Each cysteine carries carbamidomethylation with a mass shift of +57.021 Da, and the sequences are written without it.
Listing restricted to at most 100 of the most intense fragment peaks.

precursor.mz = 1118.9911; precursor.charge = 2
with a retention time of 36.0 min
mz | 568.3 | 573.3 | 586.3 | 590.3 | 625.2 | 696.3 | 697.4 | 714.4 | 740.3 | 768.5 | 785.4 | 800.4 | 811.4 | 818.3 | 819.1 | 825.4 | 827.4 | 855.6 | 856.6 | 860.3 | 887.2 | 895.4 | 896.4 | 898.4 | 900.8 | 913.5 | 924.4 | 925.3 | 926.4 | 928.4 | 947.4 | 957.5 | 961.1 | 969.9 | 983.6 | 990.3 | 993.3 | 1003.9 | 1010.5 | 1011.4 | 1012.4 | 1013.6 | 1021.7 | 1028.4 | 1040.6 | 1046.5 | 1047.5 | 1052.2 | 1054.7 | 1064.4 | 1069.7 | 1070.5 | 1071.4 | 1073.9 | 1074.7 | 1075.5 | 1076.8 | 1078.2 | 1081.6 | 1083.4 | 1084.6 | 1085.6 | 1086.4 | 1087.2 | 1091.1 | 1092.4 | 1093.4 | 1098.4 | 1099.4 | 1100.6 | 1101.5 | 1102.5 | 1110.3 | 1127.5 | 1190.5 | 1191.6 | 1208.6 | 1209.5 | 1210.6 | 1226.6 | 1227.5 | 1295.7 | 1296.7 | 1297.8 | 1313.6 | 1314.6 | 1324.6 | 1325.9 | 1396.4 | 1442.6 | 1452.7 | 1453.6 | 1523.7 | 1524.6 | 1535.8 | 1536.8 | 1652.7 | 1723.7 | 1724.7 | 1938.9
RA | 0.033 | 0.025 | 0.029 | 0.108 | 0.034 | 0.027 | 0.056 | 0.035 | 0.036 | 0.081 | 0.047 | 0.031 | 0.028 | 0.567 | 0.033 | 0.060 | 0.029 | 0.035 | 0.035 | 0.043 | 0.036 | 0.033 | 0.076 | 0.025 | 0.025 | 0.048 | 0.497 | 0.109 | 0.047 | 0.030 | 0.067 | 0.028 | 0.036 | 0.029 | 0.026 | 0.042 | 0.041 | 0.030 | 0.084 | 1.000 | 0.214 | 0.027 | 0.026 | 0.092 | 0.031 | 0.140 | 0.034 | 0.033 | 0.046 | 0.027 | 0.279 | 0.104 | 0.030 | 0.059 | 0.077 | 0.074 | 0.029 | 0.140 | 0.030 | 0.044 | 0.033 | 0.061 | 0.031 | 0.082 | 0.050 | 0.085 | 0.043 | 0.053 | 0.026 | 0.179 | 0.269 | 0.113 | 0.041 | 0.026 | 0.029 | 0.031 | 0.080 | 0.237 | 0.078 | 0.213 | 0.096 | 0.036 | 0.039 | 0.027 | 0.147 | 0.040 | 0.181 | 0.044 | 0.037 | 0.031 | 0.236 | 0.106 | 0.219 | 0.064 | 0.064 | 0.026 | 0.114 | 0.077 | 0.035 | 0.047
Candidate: QAVSQAEAGADVVSPSDMM(ox)DGR [possible, 50%]; else QAVSQAEAGADVVSPSDM(ox)MDGR [possible, 50%]
Ions assigned for the first candidate:
b6-NH3: 568.3
y5: 625.2
b7-H2O: 696.3
b7-NH3: 697.4
b7: 714.4
y6: 740.3
b8-NH3: 768.5
b8: 785.4
y16-H2O++: 818.3
b9-NH3: 825.4
y7: 827.4
b10-H2O: 895.4
b10-NH3: 896.4
b10: 913.5
y8: 924.4
y8 iso1: 925.3
y9-H2O: 993.3
b11-H2O or y20-H2O++: 1010.5
y9: 1011.4
y9 iso1: 1012.4
b11: 1028.4
y10-H2O: 1092.4
b12: 1127.5
y11-H2O: 1191.6
b13-H2O: 1208.6
y11: 1209.5
y11 iso1: 1210.6
b13: 1226.6
b13 iso1: 1227.5
b14-H2O: 1295.7
b14-NH3: 1296.7
b14-NH3 iso1: 1297.8
b14: 1313.6
b14 iso1: 1314.6
y12: 1324.6
y14: 1452.7
y14 iso1: 1453.6
y15: 1523.7
y15 iso1: 1524.6
y16: 1652.7
y17: 1723.7
y17 iso1: 1724.7
y19: 1938.9

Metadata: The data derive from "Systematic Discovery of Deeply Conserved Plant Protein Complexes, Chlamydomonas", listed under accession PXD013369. The material is from Chlamydomonas reinhardtii. The digestion used trypsin. Which fragmentation method? CID. Fragments were measured at unit resolution, so match them within 0.5 m/z.